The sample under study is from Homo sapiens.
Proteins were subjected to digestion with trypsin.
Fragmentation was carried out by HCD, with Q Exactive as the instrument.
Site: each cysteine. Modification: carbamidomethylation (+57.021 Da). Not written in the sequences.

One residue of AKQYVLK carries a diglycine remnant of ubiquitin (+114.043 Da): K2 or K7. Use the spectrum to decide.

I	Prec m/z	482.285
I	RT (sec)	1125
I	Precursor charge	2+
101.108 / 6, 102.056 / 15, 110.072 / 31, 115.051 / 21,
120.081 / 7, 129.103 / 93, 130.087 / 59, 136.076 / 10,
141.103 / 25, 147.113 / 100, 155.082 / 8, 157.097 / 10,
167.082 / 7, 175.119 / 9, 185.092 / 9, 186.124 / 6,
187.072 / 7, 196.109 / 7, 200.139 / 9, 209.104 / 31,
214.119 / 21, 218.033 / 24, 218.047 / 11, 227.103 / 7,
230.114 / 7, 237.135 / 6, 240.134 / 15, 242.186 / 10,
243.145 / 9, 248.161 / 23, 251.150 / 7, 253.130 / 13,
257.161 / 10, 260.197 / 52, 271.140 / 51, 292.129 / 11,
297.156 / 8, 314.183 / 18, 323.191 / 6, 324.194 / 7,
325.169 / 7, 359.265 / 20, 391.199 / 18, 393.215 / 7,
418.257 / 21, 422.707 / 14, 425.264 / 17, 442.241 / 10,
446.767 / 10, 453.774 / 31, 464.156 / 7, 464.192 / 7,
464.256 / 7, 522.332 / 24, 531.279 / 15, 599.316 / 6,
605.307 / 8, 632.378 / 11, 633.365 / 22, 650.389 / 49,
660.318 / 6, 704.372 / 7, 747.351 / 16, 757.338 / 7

When tested against y1+ at 147.113, y2+ at 260.197 and y5+ at 650.389, the placement at K2 holds and the placement at K7 does not. The modification is on K2: AK[GG]QYVLK.

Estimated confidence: 99%
Marked peaks: 147.11 (y1+); 129.10 (y1-H2O+); 130.09 (y1-NH3+); 260.20 (y2+); 650.39 (y5+); 522.33 (y4+); 633.37 (y5-NH3+); 359.27 (y3+); 314.18 (b2+); 391.20 (int QYV); 242.19 (y2-H2O+); 442.24 (b3+); 446.77 (y6++); 136.08 (imm Y); 297.16 (b2-NH3+); 605.31 (b4+); 704.37 (b5+); 101.11 (imm K)